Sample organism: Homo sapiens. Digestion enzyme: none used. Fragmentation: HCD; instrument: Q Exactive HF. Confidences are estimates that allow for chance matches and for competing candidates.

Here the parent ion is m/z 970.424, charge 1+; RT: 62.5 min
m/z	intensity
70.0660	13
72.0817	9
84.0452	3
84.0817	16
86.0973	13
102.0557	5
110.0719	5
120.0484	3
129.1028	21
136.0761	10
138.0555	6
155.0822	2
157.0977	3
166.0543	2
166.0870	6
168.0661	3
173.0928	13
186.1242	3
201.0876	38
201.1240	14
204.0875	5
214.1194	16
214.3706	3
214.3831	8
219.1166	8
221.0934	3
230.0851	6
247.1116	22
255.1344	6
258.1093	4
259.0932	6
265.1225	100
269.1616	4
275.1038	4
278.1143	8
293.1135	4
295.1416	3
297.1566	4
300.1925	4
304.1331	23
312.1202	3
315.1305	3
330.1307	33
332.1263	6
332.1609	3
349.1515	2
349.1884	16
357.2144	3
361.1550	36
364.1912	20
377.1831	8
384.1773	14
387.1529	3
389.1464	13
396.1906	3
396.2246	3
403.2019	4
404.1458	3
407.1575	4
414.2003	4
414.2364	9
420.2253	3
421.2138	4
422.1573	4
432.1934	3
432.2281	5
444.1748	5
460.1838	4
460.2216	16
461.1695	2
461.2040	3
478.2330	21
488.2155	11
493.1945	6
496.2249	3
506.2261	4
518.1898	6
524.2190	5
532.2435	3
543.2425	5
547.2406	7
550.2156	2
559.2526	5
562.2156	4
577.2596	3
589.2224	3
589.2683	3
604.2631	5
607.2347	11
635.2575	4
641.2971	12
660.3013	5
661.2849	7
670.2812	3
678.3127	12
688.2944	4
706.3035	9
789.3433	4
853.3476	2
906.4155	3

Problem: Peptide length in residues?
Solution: 9 amino acid residues.

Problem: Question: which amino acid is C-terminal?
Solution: Valine, symbol V.

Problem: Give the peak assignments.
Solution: 265.1225: y2 +M[+15.9949]V, 364.1912: y3 +V, 421.2138: y4 +G, 478.2330: y5 +G, 641.2971: y6 +Y, 201.0876: b2 +AE, 330.1307: b3 +E, 493.1945: b4 +Y, 550.2156: b5 +G, 607.2347: b6 +G, 706.3035: b7 +V, 853.3476: b8 +M[+15.9949], 201.1240: y2-CH4SO, 247.1116: y2-H2O, 300.1925: y3-CH4SO, 357.2144: y4-CH4SO, 403.2019: y4-H2O, 414.2364: y5-CH4SO, 589.2224: b6-H2O, 688.2944: b7-H2O, 789.3433: b8-CH4SO, 173.0928: a2, 678.3127: a7, 214.1194: internal GGV, 278.1143: internal YGG, 304.1331: internal GVM[+15.9949], 361.1550: internal GGVM[+15.9949], 377.1831: internal YGGV, 404.1458: internal EEY-H2O, 407.1575: internal EYGG, 422.1573: internal EEY, 72.0817: imm. V, 84.0452: imm. E-H2O, 102.0557: imm. E, 136.0761: imm. Y

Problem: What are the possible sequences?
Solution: AEEYGGVM[+15.9949]V
Confidence: 0.99
Other possibilities: none in contention

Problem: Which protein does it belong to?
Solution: Vigilin (HDLBP, Q00341), residues 827 to 835.

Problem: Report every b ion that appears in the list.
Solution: b2, b3, b4, b5, b6, b7 and b8.